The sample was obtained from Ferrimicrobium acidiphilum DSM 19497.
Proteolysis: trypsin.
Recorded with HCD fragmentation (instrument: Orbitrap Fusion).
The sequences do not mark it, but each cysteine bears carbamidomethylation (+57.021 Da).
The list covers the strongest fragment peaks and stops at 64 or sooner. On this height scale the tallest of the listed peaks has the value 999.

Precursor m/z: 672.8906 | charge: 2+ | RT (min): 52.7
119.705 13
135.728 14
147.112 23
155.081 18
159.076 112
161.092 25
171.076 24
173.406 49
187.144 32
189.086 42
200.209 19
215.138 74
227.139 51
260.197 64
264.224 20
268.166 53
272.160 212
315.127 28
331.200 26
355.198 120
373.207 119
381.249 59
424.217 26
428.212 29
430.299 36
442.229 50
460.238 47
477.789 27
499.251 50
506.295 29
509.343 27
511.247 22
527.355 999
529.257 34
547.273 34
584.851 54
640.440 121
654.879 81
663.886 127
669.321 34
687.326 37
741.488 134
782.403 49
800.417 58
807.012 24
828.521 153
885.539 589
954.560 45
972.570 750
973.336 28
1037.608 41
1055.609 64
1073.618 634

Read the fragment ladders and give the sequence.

The neutral mass calculated from the precursor m/z 672.8906 and charge 2+ is 1343.767 Da.

y series, read from the C-terminus, starting from water plus a proton (19.018):
y1 147.112: +128.094 = K
y2 260.197: +113.085 = L/I
y4 430.299: +170.102 = a gap (could be A + V, or G + L/I, in either order)
y5 527.355: +97.056 = P
y6 640.440: +113.085 = L/I
y7 741.488: +101.048 = T
y8 828.521: +87.033 = S
y9 885.539: +57.018 = G
y10 972.570: +87.031 = S
y11 1073.618: +101.048 = T
Step from the last y ion to MH+: 271.16 = unidentified residues

b ladder, starting at 1.007 for a proton, read from the N-terminus:
b2 159.076: +158.069 = a gap (could be A + S, or G + T, in either order)
b3 272.160: +113.084 = L/I
b4 373.207: +101.047 = T
b5 460.238: +87.031 = S

Combined: [gap 158.069]LTSGSTLP[gap 170.102]LK. These steps give only the mass of each gap. Each L may be isoleucine.

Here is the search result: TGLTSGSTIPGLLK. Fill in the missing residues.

158.069: TG, 158.069 by calculation
170.102: GL, 170.106 by calculation
Calculated mass 1343.766 Da; observed 1343.767 Da.

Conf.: 0.99
Peaks accounted for: y1 at 147.112, PG internal at 155.081, b2 at 159.076, TS-CO internal at 161.092, TS-H2O internal at 171.076, LT-CO internal at 187.144, TS internal at 189.086, LT internal at 215.138, y2 at 260.197, IPG internal at 268.166, b3 at 272.160, b4-H2O at 355.198, b4 at 373.207, IPGL internal at 381.249, y4 at 430.299, b5-H2O at 442.229, b5 at 460.238, y10-H2O 2+ at 477.789, b6-H2O at 499.251, y5 at 527.355, y12-H2O 2+ at 584.851, y6 at 640.440, p-H2O 2+ at 663.886, b8-H2O at 687.326, y7 at 741.488, b9-H2O at 800.417, y8 at 828.521, y9 at 885.539, y10-H2O at 954.560, y10 at 972.570, y11-H2O at 1055.609, y11 at 1073.618